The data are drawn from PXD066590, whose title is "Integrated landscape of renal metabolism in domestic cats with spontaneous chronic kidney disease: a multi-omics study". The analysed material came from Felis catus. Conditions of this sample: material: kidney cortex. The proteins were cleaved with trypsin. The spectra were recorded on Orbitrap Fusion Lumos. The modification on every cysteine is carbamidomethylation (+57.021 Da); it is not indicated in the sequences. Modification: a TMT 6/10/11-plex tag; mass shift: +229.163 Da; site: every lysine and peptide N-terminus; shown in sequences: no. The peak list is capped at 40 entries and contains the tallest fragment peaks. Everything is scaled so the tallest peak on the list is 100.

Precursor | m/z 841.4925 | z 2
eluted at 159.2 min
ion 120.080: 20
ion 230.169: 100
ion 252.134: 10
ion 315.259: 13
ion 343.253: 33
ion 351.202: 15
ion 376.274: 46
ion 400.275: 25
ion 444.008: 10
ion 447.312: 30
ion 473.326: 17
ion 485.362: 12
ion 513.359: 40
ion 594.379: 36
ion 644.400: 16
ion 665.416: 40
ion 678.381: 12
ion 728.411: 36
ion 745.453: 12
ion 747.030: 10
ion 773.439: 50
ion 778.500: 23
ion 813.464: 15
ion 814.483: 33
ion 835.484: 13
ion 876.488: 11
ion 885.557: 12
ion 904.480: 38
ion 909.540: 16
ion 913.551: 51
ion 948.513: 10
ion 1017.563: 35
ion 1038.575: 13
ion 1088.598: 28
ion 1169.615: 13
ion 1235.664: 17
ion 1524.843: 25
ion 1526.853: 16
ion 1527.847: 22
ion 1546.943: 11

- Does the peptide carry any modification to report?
  No, none to report.

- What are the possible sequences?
  * LGLMEMIAFAK	0.99

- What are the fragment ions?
  y1 (376.274), y2 (447.312), y3 (594.379), y4 (665.416), y5 (778.500), y6 (909.540), y7 (1038.575), y8 (1169.615), b1 (343.253), b2 (400.275), b3 (513.359), b4 (644.400), b5 (773.439), b6 (904.480), b7 (1017.563), b8 (1088.598), b9 (1235.664), a1 (315.259), a3 (485.362), a6 (876.488), immonium F (120.080), tag ion (230.169)

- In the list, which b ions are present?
  b1, b2, b3, b4, b5, b6, b7, b8 and b9.